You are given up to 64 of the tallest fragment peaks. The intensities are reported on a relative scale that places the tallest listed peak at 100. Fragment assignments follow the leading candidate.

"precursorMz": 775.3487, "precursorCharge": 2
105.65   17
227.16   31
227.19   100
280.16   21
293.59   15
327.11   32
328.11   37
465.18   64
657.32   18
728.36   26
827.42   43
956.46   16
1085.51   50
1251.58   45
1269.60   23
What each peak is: 465.18 y4, 657.32 b7, 728.36 b8, 827.42 b9, 956.46 b10, 1085.51 b11, 1269.60 b13, 1251.58 b13-H2O
First choice: AVTEGAQAVEEPSIC(+45.99), probability 0.90
Mods: methylthio (MMTS) blocking on C15; Calculated mass: 1548.6800 Da; Mass error: +1.8 ppm; Intensity explained: 53%; Backbone bonds with an ion: 6 of 14; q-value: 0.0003; Source protein: NADH-ubiquinone oxidoreductase 75 kDa subunit, mitochondrial (NDUFS1, P28331); Organism: Homo sapiens; Stretches of unproven order: A1-Q7, P12-S13, I14-C15

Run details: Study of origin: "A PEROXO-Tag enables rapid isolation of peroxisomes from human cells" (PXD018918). The sample was obtained from Homo sapiens. Conditions of this sample: strain: HEK293T; material: peroxisome immunoprecipitate; extract: anti-HA immunoprecipitation (PEROXO-IP); pool: Control-PEROXO and HA-PEROXO cells combined, high pH fractionated. Enzymatic digestion was performed using trypsin. Which instrument and fragmentation? Q Exactive HF-X and HCD.